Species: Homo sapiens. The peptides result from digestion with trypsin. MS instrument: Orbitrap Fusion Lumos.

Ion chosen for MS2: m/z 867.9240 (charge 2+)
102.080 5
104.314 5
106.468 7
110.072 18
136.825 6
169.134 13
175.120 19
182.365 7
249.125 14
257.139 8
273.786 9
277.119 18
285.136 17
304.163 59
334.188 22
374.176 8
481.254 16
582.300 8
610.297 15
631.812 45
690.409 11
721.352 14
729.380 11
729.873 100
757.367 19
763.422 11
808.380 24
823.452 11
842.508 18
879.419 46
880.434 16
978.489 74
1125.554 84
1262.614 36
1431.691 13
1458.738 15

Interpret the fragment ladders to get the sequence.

The precursor has m/z 867.9240 and charge 2+, which gives a neutral mass of 1733.833 Da.

y series (read from the C-terminus; start 19.018, water plus a proton):
y1 175.120: +156.102 = R
y2 304.163: +129.043 = E
y 721.352: +417.189 = a gap, left open
y 808.380: +87.028 = S
y 879.419: +71.039 = A
y 978.489: +99.070 = V
y 1125.554: +147.065 = F
y 1262.614: +137.060 = H
y 1458.738: +196.124 = a gap that may be P + V (this step gives no order)
The last y ion falls 276.10 short of MH+, which corresponds to a gap that may be E + F (this step gives no order)

For the b series, read from the N-terminus and start from a proton (1.007):
b2 277.119: +276.112 = a gap that may be E + F (this step gives no order)
b3 374.176: +97.057 = P
b5 610.297: +236.121 = a gap that may be H + V (this step gives no order)
b6 757.367: +147.070 = F
b 1431.691: +674.324 = a gap, left open
From the final b ion to the whole peptide (MH+ minus water): 285.14 = a gap that may be E + R, or V + W (this step gives no order)

Given the precursor mass, the b ion at 374.176 and the y ion at 1262.614 break bonds that are 99.06 apart: V

What the steps support is [276.112]PVHFVAS[417.189]ER; they leave the rest open.

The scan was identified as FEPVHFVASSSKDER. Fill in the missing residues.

The gap of 276.112 is FE, calculated 276.111.
The gap of 417.189 is SSKD, calculated 417.186.
The whole peptide comes to 1733.837 Da, against 1733.833 measured.

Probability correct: 99%
Ion assignments:
729.873: y13(2+)
1125.554: y10
978.489: y9
304.163: y2
879.419: y8
631.812: y11(2+)
1262.614: y11
808.380: y7
334.188: PVH internal
757.367: b6
175.120: y1
110.072: imm. H
277.119: b2
285.136: HF internal
481.254: PVHF internal
1458.738: y13
610.297: b5
249.125: a2
721.352: y6
1431.691: b13
257.139: HF-CO internal
374.176: b3